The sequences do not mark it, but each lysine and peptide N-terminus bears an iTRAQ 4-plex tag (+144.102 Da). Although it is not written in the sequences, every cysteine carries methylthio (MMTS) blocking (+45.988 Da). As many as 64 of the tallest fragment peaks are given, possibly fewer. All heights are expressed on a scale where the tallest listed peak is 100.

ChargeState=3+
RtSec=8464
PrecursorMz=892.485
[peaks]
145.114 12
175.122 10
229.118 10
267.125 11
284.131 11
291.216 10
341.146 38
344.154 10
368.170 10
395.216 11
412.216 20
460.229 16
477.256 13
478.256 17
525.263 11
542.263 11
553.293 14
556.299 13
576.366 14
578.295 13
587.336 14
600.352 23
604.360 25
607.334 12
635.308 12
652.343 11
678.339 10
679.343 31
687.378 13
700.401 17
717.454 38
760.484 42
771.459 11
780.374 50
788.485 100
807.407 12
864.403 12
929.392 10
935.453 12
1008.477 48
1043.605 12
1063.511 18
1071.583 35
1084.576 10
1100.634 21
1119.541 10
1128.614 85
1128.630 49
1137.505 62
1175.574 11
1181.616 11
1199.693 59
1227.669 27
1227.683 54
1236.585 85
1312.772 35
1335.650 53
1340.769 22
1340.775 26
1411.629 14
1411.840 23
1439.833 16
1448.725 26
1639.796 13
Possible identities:
1. RGFVLAPGEGVLVVEDITTTGGSTR, probability 99%
Mods: only the fixed ones
Elemental formula: C114[13C]3H195N32[15N]O38
Protein: Orotate phosphoribosyltransferase (pyrE, B5EQ26)
Taxon: Acidithiobacillus ferrooxidans
Precursor neutral mass: 2674.433 Da
Fragment matches:
175.122,y1
229.118,internal VE
341.146,internal PGEG
553.293,internal PGEGVL
556.299,b10-NH3^2
576.366,a4
578.295,y6
587.336,b4-NH3
604.360,b4
679.343,y7
717.454,b5
760.484,a6
771.459,b6-NH3
780.374,y8
788.485,b6
1008.477,y10
1043.605,a9
1071.583,b9
1119.541,y11-H2O
1128.614,b21^2
1128.630,b10
1199.693,a11
1227.683,b11
1236.585,y12
1312.772,a12
1335.650,y13
1340.775,b12
1411.840,a13
1439.833,b13
1448.725,y14

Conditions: The sample material stems from Acidithiobacillus ferrooxidans ATCC 53993. Conditions of this sample: strain: ATCC 53993; material: cells; itraq mix: control (114), adapted to 100 mM CdSO4 (115), 60 min shock in 75 mM CdSO4 (116). The enzyme used for digestion was trypsin. The experiment used TripleTOF 5600 as its mass spectrometer.